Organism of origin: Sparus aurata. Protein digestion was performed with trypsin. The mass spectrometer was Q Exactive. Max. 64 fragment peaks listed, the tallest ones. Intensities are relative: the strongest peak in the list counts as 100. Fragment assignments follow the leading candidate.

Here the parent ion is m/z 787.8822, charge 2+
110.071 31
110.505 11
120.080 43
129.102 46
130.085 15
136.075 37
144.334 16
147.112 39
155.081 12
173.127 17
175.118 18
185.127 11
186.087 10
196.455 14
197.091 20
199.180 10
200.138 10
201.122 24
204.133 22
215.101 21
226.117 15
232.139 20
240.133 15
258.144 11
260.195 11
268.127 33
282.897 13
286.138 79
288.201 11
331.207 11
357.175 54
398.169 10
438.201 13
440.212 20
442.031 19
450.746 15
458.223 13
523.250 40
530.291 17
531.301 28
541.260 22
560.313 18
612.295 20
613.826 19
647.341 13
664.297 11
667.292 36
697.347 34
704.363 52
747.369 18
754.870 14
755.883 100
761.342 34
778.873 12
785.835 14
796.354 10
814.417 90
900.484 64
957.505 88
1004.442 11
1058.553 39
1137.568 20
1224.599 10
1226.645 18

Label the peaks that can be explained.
{"147.11": "y1", "204.13": "y2", "438.20": "y4", "664.30": "y6", "761.34": "y7", "531.30": "b4", "814.42": "b7", "1137.57": "b10", "1224.60": "b11", "129.10": "y1-H2O", "130.09": "y1-NH3", "697.35": "y7-CH4SO", "755.88": "p-CH4SO++", "778.87": "p-H2O++", "120.08": "F immonium"}

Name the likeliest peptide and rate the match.
#1 RFNLPGEPPESM(ox)GK	confident, 99%

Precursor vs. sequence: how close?
Expected m/z 787.8852; deviation -3.8 ppm.

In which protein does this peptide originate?
Rab GDP dissociation inhibitor (GDI2, A0A671WL85), residues 52 to 65.